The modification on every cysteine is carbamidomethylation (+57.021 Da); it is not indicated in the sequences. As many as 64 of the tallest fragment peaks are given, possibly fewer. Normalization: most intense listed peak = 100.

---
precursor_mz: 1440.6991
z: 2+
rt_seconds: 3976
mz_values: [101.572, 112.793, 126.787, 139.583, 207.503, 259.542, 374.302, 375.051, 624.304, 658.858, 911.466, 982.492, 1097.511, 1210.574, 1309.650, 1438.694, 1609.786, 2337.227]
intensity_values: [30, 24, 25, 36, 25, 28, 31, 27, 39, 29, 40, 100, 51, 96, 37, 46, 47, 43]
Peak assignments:
| m/z | ion |
|---|---|
| 624.304 | y5 |
| 911.466 | y8 |
| 982.492 | y9 |
| 1097.511 | y10 |
| 1210.574 | y11 |
| 1309.650 | y12 |
| 1609.786 | y15 |
Likeliest peptide: VLSGQDDEEQGLTAQVLDASSLSFNTR (60%)
Neutral mass: 2879.384 Da

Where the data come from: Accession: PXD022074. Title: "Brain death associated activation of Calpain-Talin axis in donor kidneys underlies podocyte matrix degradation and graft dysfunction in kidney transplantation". Organism of origin: Homo sapiens. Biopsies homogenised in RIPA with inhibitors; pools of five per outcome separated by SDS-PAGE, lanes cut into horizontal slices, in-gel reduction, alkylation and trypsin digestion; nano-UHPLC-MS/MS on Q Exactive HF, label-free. Sample details: run type: fraction series; material: kidney cortex biopsy, pooled; fraction: gel slice 22. Protease used: trypsin. Spectra from Q Exactive HF.